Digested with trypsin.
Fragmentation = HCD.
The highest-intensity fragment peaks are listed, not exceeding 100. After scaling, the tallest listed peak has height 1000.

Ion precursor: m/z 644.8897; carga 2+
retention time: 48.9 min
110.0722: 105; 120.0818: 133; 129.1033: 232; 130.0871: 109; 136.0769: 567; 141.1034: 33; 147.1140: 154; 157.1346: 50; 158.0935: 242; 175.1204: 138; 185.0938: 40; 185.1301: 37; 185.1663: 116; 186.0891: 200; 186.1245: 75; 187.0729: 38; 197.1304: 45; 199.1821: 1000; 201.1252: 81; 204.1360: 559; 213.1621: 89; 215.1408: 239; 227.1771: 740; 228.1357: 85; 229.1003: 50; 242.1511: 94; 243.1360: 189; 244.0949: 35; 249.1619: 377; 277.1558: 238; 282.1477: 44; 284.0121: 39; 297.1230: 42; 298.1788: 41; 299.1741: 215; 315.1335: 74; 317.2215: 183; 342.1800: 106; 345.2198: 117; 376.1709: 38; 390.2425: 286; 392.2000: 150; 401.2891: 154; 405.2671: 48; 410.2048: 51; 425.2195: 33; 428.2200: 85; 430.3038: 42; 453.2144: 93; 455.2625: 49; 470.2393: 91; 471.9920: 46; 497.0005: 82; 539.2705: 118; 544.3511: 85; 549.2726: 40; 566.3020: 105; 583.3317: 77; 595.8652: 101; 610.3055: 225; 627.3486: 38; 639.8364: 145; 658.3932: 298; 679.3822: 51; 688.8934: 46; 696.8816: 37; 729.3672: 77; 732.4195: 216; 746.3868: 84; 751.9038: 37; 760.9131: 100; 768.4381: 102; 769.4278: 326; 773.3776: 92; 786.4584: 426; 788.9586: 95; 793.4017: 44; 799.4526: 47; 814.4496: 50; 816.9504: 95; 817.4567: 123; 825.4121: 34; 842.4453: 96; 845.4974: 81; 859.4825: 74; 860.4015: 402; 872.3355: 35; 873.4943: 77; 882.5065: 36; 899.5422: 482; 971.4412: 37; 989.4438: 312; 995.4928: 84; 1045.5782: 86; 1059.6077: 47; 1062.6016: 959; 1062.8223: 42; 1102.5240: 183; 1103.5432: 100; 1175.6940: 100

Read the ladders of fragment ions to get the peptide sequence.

The precursor is at m/z 644.8897, its charge is 2+, and its neutral mass is 1287.765 Da.

Reading the y ions from the C-terminus, with water plus a proton (19.018) as the start:
y1 147.1140: +128.0962 = K
y2 204.1360: +57.0220 = G
y3 317.2215: +113.0855 = L/I
y4 430.3038: +113.0823 = L/I
y5 544.3511: +114.0473 = N
y6 658.3932: +114.0421 = N
y7 786.4584: +128.0652 = Q
y8 899.5422: +113.0838 = L/I
y9 1062.6016: +163.0594 = Y
y10 1175.6940: +113.0924 = L/I
End of the y ladder to MH+: 113.08 = L/I

b-ion ladder, read starting at the N-terminus, from a single proton (1.007):
b2 227.1771: +226.1698 = perhaps L/I + L/I
b3 390.2425: +163.0654 = Y
b? 859.4825: +469.2400 = an unassigned stretch

ILYLQNNLIGK matches; calculated mass 1287.755 Da. The steps do not tell L from I, so the letters chosen there are not shown by the ladders.

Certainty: high
Annotated peaks:
ion	m/z
y1-18	129.1033
y1-17	130.0871
imm(Y)	136.0769
y1	147.1140
y2-18	186.1245
a2	199.1821
y2	204.1360
b2	227.1771
int. NL	228.1357
int. LQ	242.1511
int. LY-28	249.1619
int. LY	277.1558
y3	317.2215
int. NNL	342.1800
b3	390.2425
y4	430.3038
int. NNLI	455.2625
int. LQNN	470.2393
y5	544.3511
y6	658.3932
y7-17	769.4278
y7	786.4584
b7-17	842.4453
b7	859.4825
y8-17	882.5065
y8	899.5422
y9-17	1045.5782
y9	1062.6016
y10	1175.6940